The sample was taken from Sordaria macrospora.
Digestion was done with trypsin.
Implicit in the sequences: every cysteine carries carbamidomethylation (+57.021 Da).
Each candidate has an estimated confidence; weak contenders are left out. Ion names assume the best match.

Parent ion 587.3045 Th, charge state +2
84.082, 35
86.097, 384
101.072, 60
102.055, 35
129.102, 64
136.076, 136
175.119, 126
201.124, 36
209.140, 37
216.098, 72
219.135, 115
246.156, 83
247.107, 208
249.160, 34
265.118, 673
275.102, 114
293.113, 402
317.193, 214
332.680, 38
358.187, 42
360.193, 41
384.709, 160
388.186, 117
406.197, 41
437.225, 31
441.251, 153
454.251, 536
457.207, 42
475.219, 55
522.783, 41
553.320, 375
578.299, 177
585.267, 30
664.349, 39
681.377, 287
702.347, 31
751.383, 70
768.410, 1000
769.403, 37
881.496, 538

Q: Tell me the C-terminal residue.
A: Arginine, written R.

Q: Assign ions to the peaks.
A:
175.12	y1
246.16	y2
317.19	y3
454.25	y4
553.32	y5
681.38	y6
768.41	y7
384.71	y7++
881.50	y8
441.25	y8++
522.78	y9++
293.11	b2
406.20	b3
437.23	y4-NH3
664.35	y6-NH3
332.68	y6-NH3++
751.38	y7-NH3
275.10	b2-H2O
388.19	b3-H2O
475.22	b4-H2O
702.35	b6-H2O
102.06	a1
265.12	a2
578.30	precursor-H2O++
201.12	internal-LS
216.10	internal-SQ
86.10	Imm-L/I
101.07	Imm-Q
136.08	Imm-Y

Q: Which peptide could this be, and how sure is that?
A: EYLSQVHAAR 99%

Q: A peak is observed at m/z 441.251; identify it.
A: What appears at m/z 441.251 is y8++, namely the last 8 residues (LSQVHAAR), charge 2+.

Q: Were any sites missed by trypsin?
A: No site was missed.